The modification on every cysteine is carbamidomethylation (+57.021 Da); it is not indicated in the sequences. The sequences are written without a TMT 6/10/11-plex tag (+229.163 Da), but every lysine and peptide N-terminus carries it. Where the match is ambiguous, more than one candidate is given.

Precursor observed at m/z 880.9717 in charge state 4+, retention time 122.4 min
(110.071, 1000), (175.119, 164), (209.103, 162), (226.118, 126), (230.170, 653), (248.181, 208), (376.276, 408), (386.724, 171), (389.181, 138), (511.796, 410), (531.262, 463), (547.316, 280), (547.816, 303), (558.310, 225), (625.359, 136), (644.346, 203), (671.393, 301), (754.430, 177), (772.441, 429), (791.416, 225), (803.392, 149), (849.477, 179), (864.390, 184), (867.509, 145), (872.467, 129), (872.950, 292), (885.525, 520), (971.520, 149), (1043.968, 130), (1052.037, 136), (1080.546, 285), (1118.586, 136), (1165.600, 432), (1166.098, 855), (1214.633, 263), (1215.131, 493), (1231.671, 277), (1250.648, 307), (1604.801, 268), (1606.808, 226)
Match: AEQITIHAVGIGEANKEELQQIAGEEER (0.90)
Calculated monoisotopic mass: 3519.8575 Da; Intensity explained: 48%; Taxon: Felis catus; Neutral mass: 3519.858 Da; Order not shown by the fragments: A1-Q3, V9-G10, I11-Q21, I22-E27
Ion assignments: 175.12: y1+, 803.39: y7+, 1214.63: y20++, 558.31: b3+, 671.39: b4+, 772.44: b5+, 885.53: b6+, 511.80: b7++, 547.32: b8++, 625.36: b10++, 754.43: b5-H2O+, 867.51: b6-H2O+, 110.07: Imm-H, 230.17: intact tag, 547.82: b8++ M+1, 1215.13: y20++ M+1

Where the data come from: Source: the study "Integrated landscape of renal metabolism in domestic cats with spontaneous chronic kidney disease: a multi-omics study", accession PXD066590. The biological material was derived from Felis catus. Recorded for this sample: material: kidney medulla. Digestion of the proteins employed trypsin. The experiment used Orbitrap Fusion Lumos as its mass spectrometer.